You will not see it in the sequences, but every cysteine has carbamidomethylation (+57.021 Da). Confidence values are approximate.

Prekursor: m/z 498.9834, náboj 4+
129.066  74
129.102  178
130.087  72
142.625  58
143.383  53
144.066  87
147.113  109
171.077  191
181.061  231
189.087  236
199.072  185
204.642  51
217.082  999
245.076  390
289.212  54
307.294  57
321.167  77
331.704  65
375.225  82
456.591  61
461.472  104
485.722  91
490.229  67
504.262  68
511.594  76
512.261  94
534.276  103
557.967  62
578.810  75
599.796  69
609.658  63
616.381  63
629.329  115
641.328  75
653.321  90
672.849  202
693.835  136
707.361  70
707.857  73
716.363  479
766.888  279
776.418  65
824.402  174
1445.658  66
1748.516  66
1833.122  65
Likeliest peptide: DETDTSSTGRSSKHELDK (high)
Elemental formula: C78H129N25O36 | Calculated mass: 1991.9032 Da | Error: +0.6 ppm | Bond coverage: 11 of 17 | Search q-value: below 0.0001 | Source protein: E3 ubiquitin-protein ligase (LOC113507692, A0A7E5WZW1) | Residues: 275-292 | Species: Trichoplusia ni
Identified fragments: 129.10 -> y1-H2O; 130.09 -> y1-NH3; 147.11 -> y1; 171.08 -> internal TS-H2O; 189.09 -> internal TS; 217.08 -> a2; 245.08 -> b2; 321.17 -> y5^2; 375.23 -> y3; 504.26 -> y4; 511.59 -> y14^3; 578.81 -> y10^2; 629.33 -> y11^2; 641.33 -> y5; 672.85 -> y12^2; 707.36 -> y13-H2O^2; 707.86 -> y13-NH3^2; 716.36 -> y13^2; 766.89 -> y14^2; 824.40 -> y15^2

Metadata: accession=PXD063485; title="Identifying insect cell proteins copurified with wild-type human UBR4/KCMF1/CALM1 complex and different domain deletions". The sample material stems from Trichoplusia ni. Sample details: strain: High Five cells; material: purified recombinant human UBR4/KCMF1/CALM1 complex with copurified insect proteins; extract: HisTrap affinity and size-exclusion purification. Proteolytic enzyme: trypsin. MS instrument: Orbitrap Exploris 480 | fragmentation: HCD.